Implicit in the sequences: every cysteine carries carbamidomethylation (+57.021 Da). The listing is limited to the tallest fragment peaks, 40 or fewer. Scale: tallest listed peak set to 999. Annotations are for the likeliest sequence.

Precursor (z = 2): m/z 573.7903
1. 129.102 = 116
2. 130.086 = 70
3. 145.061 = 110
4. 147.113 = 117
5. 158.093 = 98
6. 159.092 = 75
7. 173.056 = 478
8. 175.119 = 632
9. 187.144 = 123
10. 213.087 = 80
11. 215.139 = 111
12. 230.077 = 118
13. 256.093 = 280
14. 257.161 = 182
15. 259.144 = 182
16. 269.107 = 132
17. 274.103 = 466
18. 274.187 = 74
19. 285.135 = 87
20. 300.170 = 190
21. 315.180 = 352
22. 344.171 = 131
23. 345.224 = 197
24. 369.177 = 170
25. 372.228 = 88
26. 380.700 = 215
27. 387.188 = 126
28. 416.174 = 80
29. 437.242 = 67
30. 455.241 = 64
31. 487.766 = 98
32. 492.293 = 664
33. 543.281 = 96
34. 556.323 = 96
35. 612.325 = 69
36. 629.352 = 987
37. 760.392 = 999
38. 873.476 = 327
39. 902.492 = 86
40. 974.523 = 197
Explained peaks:
175.119 → y1 +R
274.187 → y2 +V
345.224 → y3 +A
492.293 → y4 +F
629.352 → y5 +H
315.180 → y5^2
760.392 → y6 +M
380.700 → y6^2
873.476 → y7 +L
437.242 → y7^2
974.523 → y8 +T
487.766 → y8^2
173.056 → b1 +(+43.01)-E
274.103 → b2 +T
387.188 → b3 +L
158.093 → y1-NH3
257.161 → y2-NH3
612.325 → y5-NH3
256.093 → b2-H2O
369.177 → b3-H2O
145.061 → a1
187.144 → internal TL-CO
215.139 → internal TL
269.107 → internal MH
285.135 → internal HF
416.174 → internal MHF
455.241 → internal HFAV
Top candidate: (+43.01)-ETLMHFAVR
Match confidence: 99%
PTMs: carbamylation on the N-terminus
Elemental formula: C50H79N15O14S
Precursor mass error: +0.8 ppm
Matched intensity: 84%
Protein's organism: Homo sapiens
Observed mass: 1145.566 Da

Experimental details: The biological material was derived from Homo sapiens. The sample: clinical group: histologically normal; time: adult; material: CD4+ T cells; extract: basic reversed-phase peptide fractionation; method: basic reversed-phase fractionation, LTQ Orbitrap Elite; fraction: 22. The digestion used trypsin. Fragmentation method: HCD.